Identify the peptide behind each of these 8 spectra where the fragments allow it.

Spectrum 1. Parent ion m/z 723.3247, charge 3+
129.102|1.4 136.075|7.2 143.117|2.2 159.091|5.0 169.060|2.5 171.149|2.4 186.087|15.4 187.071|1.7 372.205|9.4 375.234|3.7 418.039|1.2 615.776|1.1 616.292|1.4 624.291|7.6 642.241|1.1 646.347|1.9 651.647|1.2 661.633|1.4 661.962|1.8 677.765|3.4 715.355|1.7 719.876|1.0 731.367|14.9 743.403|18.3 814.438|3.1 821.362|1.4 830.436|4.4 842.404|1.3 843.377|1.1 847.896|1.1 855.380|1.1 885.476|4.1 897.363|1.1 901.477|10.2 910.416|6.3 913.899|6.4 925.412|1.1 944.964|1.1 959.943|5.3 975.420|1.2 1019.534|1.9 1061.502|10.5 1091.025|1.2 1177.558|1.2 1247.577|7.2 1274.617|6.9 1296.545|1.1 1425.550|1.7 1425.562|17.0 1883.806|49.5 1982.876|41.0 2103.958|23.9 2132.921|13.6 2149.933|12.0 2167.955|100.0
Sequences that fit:
1) GQVGGEINVEM(ox)DAAPGVDLSR, carrying a calcium ion in place of two protons (+37.947 Da) at an undetermined site | 40%
Peaks accounted for:
* 169.060 = b2-NH3
* 186.087 = b2
* 372.205 = y7 2+
* 375.234 = y3
* 646.347 = y6
* 661.633 = y19 3+
* 661.962 = y19 3+ isotope
* 743.403 = y7
* 814.438 = y8
* 885.476 = y9
* 913.899 = y17 2+
* 1425.562 = b14
* 1883.806 = y18
* 1982.876 = y19
* 2167.955 = precursor

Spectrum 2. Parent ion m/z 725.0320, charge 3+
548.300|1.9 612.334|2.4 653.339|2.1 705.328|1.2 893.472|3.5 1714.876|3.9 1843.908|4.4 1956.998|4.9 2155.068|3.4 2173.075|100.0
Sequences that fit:
1) TDLEMQIEGLKEELAYLR with a sodium ion in place of a proton (+21.982 Da); the site is not settled | 40%
Peaks accounted for:
* 705.328 = b12 2+
* 893.472 = y7
* 1714.876 = y14
* 1843.908 = y15
* 1956.998 = y16
* 2173.075 = precursor

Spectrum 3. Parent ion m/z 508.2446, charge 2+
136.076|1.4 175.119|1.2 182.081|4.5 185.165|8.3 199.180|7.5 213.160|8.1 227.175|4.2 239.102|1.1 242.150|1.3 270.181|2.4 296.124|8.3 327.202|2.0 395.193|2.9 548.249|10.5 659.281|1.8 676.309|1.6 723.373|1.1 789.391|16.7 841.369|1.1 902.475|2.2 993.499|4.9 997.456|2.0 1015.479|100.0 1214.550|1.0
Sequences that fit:
1) YENEVALR with a sodium ion in place of a proton (+21.982 Da); the site is not settled | 30%
Peaks accounted for:
* 136.076 = imm. Y
* 175.119 = y1
* 723.373 = y6
* 841.369 = b7
* 1015.479 = precursor

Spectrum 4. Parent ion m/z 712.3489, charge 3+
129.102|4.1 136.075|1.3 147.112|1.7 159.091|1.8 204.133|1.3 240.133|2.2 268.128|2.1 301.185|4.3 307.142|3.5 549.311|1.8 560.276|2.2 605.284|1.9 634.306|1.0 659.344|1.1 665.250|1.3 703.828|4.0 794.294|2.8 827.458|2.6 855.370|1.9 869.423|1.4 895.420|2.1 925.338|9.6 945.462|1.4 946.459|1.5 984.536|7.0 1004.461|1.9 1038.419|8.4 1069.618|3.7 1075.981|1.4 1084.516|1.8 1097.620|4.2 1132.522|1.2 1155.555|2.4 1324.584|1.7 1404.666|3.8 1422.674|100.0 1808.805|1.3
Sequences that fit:
1) LKKLEEDQIIMEDQN(deam)C(cam)K | 60%
2) LKKLEEDQIIMEDQ(deam)NC(cam)K | 30%
The peaks do not settle the modification site.
Peaks accounted for, assuming the first:
* 129.102 = y1-H2O
* 147.112 = y1
* 307.142 = y2
* 549.311 = b9 2+
* 665.250 = y5
* 794.294 = y6
* 925.338 = y7
* 984.536 = b8
* 1038.419 = y8
* 1069.618 = a9
* 1097.620 = b9

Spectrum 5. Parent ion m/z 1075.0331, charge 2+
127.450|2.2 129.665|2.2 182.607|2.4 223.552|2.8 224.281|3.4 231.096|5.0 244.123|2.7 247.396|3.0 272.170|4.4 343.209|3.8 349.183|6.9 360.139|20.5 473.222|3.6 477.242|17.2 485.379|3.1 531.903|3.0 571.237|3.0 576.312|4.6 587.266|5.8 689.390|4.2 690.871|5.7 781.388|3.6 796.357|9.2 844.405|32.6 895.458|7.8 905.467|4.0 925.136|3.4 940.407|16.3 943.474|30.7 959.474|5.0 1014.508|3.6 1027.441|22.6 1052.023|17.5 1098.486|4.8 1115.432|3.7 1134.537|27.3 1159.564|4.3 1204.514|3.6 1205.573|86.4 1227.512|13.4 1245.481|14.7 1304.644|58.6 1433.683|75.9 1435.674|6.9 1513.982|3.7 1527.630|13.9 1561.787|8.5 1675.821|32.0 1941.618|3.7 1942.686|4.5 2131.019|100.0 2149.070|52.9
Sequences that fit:
1) TEELNREVATNTEALQSSR via the M+1 peak | 80%
Peaks accounted for:
* 231.096 = b2
* 349.183 = y3
* 360.139 = b3
* 473.222 = b4
* 477.242 = y4
* 587.266 = b5
* 781.388 = y14 2+
* 959.474 = y17 2+
* 1159.564 = y11-H2O
* 1561.787 = y14
* 1675.821 = y15

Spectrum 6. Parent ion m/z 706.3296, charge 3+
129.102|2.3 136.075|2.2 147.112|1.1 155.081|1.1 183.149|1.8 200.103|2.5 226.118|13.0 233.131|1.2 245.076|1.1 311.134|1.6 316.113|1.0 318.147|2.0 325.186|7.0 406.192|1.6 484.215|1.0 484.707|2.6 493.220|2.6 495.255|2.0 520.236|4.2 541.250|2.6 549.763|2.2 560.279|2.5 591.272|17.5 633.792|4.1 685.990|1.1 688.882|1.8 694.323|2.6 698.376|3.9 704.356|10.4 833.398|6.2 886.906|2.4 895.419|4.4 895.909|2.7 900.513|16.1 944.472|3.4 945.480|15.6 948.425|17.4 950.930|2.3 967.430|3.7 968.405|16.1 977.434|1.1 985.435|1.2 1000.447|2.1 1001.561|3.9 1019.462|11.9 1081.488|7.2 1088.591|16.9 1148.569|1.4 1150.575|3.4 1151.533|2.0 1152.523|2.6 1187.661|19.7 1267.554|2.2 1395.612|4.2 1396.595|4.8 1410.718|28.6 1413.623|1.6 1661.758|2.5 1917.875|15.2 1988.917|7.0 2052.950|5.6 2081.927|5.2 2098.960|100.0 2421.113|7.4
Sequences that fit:
1) QAQQERDELADEIANSS(fo)GK | 45%
2) QAQQERDELADEIANS(fo)SGK | 45%
The peaks do not settle the modification site.
Peaks accounted for, assuming the first:
* 129.102 = y1-H2O
* 147.112 = y1
* 200.103 = b2
* 311.134 = b3-NH3
* 316.113 = ADE internal
* 406.192 = y4
* 484.215 = b8-H2O 2+
* 484.707 = b8-NH3 2+
* 493.220 = b8 2+
* 520.236 = y5
* 541.250 = b9-NH3 2+
* 549.763 = b9 2+
* 591.272 = y6
* 633.792 = b11-H2O 2+
* 704.356 = y7
* 833.398 = y8
* 886.906 = y16-NH3 2+
* 895.419 = y16 2+
* 948.425 = y9
* 950.930 = y17-NH3 2+
* 967.430 = b8-H2O
* 968.405 = b8-NH3
* 985.435 = b8
* 1019.462 = y10
* 1081.488 = b9-NH3
* 1151.533 = b10-H2O
* 1152.523 = b10-NH3
* 1267.554 = b11-NH3
* 1395.612 = b12-H2O
* 1396.595 = b12-NH3
* 1413.623 = b12
* 1661.758 = y15
* 1917.875 = y17
* 1988.917 = y18

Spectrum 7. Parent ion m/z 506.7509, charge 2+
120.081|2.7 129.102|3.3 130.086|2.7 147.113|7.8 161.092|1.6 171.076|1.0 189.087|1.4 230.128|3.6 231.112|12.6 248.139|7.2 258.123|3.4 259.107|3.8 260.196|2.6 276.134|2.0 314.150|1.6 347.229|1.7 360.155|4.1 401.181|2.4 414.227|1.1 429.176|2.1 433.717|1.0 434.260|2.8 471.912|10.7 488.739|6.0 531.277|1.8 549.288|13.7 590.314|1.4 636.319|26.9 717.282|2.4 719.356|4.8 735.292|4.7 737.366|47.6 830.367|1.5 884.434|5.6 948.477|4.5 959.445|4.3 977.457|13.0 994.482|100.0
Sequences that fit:
1) QFTSS(fo)SSIK | 85%
Bonds covered: 8 of 8
Peaks accounted for:
* 120.081 = imm. F
* 129.102 = y1-H2O
* 130.086 = y1-NH3
* 147.113 = y1
* 161.092 = TS-CO internal
* 171.076 = TS-H2O internal
* 189.087 = TS internal
* 248.139 = a2
* 258.123 = b2-H2O
* 259.107 = b2-NH3
* 260.196 = y2
* 276.134 = b2
* 347.229 = y3
* 360.155 = b3-NH3
* 433.717 = y8-H2O 2+
* 434.260 = y4
* 531.277 = y5-H2O
* 549.288 = y5
* 636.319 = y6
* 719.356 = y7-H2O
* 735.292 = b7-H2O
* 737.366 = y7
* 884.434 = y8

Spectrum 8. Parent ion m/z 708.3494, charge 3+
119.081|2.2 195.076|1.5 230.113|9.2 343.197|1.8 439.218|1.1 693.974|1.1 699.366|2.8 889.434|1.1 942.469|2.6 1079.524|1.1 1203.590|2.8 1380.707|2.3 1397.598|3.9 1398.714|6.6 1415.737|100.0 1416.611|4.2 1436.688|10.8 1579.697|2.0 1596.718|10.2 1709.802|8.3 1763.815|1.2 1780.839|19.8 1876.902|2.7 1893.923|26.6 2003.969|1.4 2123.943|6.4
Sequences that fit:
1) TQIAIC(cam)PNNHEVH(cam)IYEK | 15%
2) TQIAIC(cam)PNNH(cam)EVHIYEK | 15%
3) TQIAIC(cam)PNNHE(cam)VHIYEK | 5%
The peaks do not settle the modification site.
Peaks accounted for, assuming the first:
* 230.113 = b2
* 343.197 = b3
* 439.218 = y3
* 1436.688 = y11
* 1579.697 = y12-NH3
* 1596.718 = y12
* 1709.802 = y13
* 1763.815 = y14-NH3
* 1780.839 = y14
* 1876.902 = y15-NH3
* 1893.923 = y15
* 2003.969 = y16-H2O

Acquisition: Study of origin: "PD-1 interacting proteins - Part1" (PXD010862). Biological source: Mus musculus. The proteins were cleaved with trypsin. The mass spectrometer was Orbitrap Fusion Lumos. These are deconvoluted peaks, so an ion of higher charge, the precursor included, can appear at its 1+ m/z.